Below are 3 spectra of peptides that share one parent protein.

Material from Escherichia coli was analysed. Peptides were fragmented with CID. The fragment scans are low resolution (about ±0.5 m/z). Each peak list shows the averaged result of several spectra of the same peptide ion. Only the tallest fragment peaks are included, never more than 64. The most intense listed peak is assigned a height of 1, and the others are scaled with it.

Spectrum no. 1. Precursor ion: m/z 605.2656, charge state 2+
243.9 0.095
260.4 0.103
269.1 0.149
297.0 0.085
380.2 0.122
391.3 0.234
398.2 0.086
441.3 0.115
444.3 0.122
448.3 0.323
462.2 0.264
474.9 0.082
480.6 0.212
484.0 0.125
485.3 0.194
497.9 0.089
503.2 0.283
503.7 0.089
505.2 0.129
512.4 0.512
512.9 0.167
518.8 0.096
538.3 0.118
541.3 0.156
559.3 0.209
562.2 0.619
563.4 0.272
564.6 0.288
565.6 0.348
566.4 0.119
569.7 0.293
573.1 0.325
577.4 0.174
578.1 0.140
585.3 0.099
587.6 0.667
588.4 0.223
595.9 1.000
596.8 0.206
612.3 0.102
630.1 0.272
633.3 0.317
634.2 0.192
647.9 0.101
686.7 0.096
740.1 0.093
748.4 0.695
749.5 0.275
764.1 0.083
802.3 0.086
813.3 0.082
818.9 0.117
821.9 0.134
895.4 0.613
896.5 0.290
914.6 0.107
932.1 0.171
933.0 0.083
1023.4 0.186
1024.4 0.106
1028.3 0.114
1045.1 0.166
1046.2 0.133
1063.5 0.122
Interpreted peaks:
  595.9 precursor-H2O^2
  748.4 y7
  562.2 y5
  895.4 y8
  512.4 y10^2
  448.3 y8^2
  633.3 y6
  896.5 y8 iso1
  749.5 y7 iso1
  462.2 b5
  391.3 y3
  1023.4 y10
  505.2 y4
  1063.5 b11
  1024.4 y10 iso1
  802.3 b9-NH3
Possible sequences:
1) ADGAM[Oxidation]DAGNMLK 0.99

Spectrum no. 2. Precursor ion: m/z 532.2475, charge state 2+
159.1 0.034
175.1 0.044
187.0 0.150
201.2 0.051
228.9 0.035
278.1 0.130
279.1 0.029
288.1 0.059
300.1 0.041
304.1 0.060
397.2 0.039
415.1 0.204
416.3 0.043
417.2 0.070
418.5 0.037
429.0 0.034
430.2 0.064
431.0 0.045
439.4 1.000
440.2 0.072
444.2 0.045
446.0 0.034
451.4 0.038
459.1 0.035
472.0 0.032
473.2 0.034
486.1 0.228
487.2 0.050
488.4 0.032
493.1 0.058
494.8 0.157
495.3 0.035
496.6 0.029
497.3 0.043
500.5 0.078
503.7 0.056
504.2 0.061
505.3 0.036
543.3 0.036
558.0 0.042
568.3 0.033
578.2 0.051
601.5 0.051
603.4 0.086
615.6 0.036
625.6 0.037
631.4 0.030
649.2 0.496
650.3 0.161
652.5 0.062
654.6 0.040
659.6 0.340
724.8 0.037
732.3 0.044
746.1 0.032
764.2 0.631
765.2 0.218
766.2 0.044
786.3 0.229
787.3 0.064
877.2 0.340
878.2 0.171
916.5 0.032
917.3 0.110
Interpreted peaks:
  439.4 y7^2
  764.2 y6
  649.2 y5
  877.2 y7
  786.3 b7
  486.1 y4
  765.2 y6 iso1
  415.1 y3 or b4
  878.2 y7 iso1
  650.3 y5 iso1
  494.8 y8-H2O^2
  187.0 b2
  278.1 y2
  917.3 b8
  787.3 b7 iso1
  503.7 y8^2
  578.2 b5
  487.2 y4 iso1
  300.1 b3
  159.1 a2
Possible sequences:
1) GELDYAHMK 0.99

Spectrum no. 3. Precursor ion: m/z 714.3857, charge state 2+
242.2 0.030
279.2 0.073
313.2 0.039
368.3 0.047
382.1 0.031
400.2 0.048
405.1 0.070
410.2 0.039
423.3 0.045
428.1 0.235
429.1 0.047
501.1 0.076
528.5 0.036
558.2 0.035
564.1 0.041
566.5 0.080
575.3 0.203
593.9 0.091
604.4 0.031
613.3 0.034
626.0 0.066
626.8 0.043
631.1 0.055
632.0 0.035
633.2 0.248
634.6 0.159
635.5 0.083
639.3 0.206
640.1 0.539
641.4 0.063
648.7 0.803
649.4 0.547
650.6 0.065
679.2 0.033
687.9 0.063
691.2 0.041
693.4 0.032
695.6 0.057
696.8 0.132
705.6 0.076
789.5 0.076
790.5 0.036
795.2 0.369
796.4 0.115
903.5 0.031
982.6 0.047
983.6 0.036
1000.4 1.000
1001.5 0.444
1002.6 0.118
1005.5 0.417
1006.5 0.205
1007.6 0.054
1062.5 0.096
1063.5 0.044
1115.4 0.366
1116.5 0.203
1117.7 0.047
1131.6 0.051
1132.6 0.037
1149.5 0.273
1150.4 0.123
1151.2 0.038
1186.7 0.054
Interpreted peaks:
  1000.4 y9
  648.7 b13^2
  1001.5 y9 iso1
  1005.5 b10
  795.2 b8
  1115.4 y10
  1149.5 b12
  633.2 y6
  428.1 b5
  639.3 b7
  1006.5 b10 iso1
  575.3 b12^2
  1116.5 y10 iso1
  1150.4 b12 iso1
  1062.5 b11
  593.9 y11^2
  789.5 y7
  279.2 y2
  405.1 y4-H2O
  1186.7 y11
  1131.6 b12-H2O
  400.2 a5
  429.1 b5 iso1
  423.3 y4
  1063.5 b11 iso1
  313.2 b4
  410.2 b5-H2O
  790.5 y7 iso1
  558.2 y10^2
  903.5 y8
  242.2 b3
Possible sequences:
1) AGLADPNRPIGSFL 0.99

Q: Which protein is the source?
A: Chaperone protein ClpB (clpB, P63284).

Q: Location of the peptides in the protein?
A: ADGAMDAGNMLK (289-300), AGLADPNRPIGSFL (589-602), GELDYAHMK (730-738).

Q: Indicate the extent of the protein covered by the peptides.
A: Of the 857 residues in the protein, the peptides cover 35, or 4%.